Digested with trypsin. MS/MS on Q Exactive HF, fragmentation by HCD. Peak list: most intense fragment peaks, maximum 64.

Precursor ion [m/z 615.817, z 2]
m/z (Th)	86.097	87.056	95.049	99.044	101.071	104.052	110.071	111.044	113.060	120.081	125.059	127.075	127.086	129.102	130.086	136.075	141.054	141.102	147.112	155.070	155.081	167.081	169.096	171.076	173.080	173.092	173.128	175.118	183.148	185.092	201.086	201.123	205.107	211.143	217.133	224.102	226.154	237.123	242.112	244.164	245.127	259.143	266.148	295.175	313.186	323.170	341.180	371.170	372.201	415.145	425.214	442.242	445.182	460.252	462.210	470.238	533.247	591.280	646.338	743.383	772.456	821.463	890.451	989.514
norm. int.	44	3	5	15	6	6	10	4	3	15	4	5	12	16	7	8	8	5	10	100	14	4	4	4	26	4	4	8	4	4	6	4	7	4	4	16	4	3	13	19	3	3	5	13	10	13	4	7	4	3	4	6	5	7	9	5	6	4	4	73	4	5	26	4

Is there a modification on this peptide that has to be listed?
None.

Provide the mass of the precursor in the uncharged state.
1229.619 Da, found by subtracting 1.00728 from the m/z and multiplying the difference by 2.

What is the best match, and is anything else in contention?
GPSVFPLAPCSR (secure)

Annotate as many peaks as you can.
y7 (743.38), immonium L/I (86.10), y8 (890.45), b3-H2O (224.10), immonium F (120.08), b2 (155.08), b3 (242.11), b4-H2O (323.17), a2 (127.09), a4 (313.19), y4 (462.21), y1 (175.12), y5 (533.25), b5-H2O (470.24), y4-NH3 (445.18), int(AP-CO) (141.10), int(PL-CO) (183.15), int(PS-H2O) (167.08), b4 (341.18), int(PS) (185.09), int(PL) (211.14), int(FP-CO) (217.13), int(AP) (169.10), y9 (989.51), int(FP) (245.13)

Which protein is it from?
Immunoglobulin heavy constant gamma 2 (IGHG2, P01859), residues 5 to 16; the same sequence is also encoded elsewhere (other genes: 2).

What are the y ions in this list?
y1, y4, y5, y7, y8 and y9.